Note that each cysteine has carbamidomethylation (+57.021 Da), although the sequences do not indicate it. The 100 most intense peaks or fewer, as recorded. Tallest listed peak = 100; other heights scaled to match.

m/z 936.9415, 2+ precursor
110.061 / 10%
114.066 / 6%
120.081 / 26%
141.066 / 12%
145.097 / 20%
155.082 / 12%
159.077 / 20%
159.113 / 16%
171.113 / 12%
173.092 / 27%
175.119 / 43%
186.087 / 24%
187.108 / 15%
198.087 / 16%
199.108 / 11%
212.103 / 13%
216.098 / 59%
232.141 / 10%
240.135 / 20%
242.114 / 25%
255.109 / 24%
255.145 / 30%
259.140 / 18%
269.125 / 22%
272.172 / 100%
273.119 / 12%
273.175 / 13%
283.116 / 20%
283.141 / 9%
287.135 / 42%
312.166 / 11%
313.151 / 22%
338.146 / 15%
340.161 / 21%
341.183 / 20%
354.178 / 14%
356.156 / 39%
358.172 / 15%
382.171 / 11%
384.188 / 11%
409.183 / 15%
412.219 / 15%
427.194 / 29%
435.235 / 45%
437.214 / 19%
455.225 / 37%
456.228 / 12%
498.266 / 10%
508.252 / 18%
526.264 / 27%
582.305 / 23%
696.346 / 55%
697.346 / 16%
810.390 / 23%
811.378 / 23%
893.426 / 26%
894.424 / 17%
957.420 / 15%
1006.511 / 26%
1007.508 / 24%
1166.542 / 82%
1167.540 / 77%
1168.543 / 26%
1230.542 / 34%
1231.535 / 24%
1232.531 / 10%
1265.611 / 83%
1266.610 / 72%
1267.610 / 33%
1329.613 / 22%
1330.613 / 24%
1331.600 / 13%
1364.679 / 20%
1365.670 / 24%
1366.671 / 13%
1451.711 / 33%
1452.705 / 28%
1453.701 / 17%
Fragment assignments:
ion	m/z
F immonium	120.08
internal TG-H2O	141.07
a2	145.10
b2-H2O	155.08
internal TG	159.08
internal SV-CO	159.11
b2	173.09
y1	175.12
internal GGA	186.09
internal SV	187.11
internal TGG-H2O	198.09
b3-H2O	212.10
internal TGG	216.10
y2-NH3	255.15
a4	259.14
b4-H2O	269.13
y2	272.17
internal GGAS	273.12
y2 isotope	273.18
b4	287.14
b5-H2O	340.16
b5	358.17
b6-H2O	427.19
y3	435.24
b7-H2O	526.26
y4	582.31
y5	696.35
y5 isotope	697.35
y6	810.39
y7-CH4SO	893.43
y7-CH4SO isotope	894.42
y7	957.42
y8-CH4SO	1006.51
y8-CH4SO isotope	1007.51
y9-CH4SO	1166.54
y9-CH4SO isotope	1167.54
y9-CH4SO 2nd isotope	1168.54
y9	1230.54
y10-CH4SO	1265.61
y10-CH4SO isotope	1266.61
y10-CH4SO 2nd isotope	1267.61
y10	1329.61
y10 isotope	1330.61
y11-CH4SO	1364.68
y12-CH4SO	1451.71
y12-CH4SO isotope	1452.71
y12-CH4SO 2nd isotope	1453.70
Candidates:
- ATGGASVVCLM[Oxidation]NNFYPR | 99%
Error: +1.4 ppm | Matched intensity: 74% | Cleavages seen: 12 of 16 | Precursor neutral mass: 1871.868 Da | Residues the ladder does not order: A1-T2, S6-V7, C9-L10

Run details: Derived from Rattus norvegicus. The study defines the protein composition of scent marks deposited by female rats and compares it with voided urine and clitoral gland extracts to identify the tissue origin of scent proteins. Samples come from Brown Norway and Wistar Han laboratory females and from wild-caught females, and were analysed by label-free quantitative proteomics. Sample conditions: method: nanoLC-MS/MS, data-dependent acquisition, label-free. Proteins were cut into peptides with trypsin.